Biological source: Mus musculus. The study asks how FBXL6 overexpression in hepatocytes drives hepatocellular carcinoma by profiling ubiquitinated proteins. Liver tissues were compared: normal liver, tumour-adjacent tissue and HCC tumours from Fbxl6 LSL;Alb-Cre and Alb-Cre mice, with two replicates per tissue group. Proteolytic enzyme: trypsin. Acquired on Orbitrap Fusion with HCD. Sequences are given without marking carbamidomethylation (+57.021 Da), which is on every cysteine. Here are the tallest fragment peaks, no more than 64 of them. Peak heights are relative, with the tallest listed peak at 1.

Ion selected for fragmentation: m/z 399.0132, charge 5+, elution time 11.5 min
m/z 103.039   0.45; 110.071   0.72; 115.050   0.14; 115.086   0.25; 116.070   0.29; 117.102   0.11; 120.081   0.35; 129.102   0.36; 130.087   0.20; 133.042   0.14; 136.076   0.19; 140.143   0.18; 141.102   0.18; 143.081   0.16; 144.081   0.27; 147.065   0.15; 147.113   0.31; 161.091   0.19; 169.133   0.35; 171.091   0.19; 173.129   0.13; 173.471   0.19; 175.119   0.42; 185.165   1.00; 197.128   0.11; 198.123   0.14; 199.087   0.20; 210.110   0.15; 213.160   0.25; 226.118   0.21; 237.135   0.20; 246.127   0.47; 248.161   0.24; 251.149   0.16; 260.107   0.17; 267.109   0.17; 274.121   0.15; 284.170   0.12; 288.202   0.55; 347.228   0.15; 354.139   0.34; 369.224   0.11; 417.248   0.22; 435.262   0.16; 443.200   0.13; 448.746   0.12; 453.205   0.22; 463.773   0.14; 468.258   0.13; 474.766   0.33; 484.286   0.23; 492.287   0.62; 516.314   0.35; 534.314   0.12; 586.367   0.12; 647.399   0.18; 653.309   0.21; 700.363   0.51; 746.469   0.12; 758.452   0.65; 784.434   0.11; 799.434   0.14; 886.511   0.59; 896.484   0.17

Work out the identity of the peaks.
110.07 = immonium H | 116.07 = y2-NH3++ | 129.10 = y1-H2O | 130.09 = y1-NH3 | 133.04 = immonium C(cam) | 147.11 = y1 | 248.16 = y2 | 260.11 = b2 | 347.23 = y3 | 354.14 = internal-SEH | 448.75 = y8++ | 484.29 = y4 | 700.36 = y6 | 799.43 = y7 | 896.48 = y8

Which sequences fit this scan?
  VCLLHEK(+114.04)TPVSEHVTK: secure

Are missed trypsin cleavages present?
There are none.

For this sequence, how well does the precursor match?
Calc. m/z 399.0134, error -0.5 ppm.

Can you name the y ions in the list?
y1, y2, y3, y4, y6, y7 and y8.

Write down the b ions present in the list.
b2.